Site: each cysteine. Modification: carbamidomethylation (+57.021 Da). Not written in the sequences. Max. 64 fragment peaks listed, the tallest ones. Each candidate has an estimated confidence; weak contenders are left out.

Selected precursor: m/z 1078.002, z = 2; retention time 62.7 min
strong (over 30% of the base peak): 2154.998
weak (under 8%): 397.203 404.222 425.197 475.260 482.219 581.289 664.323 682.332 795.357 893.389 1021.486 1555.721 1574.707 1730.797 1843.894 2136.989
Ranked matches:
1. (pyro)-QAELGVTMSAYKDTSDAWAK (0.90)
PTMs: cyclisation to pyroglutamate on the N-terminus | Elemental formula: C94H143N23O33S | Bond coverage: 9 of 19
Peak assignments:
- y3, 404.222
- y4, 475.260
- y8, 893.389
- y9, 1021.486
- y14, 1574.707
- y16, 1730.797
- y17, 1843.894
- b4, 425.197
- b5, 482.219
- b6, 581.289
- b7, 682.332
- b7-18, 664.323
- b8-18, 795.357
- a4, 397.203

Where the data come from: Peptides were produced with trypsin as the protease.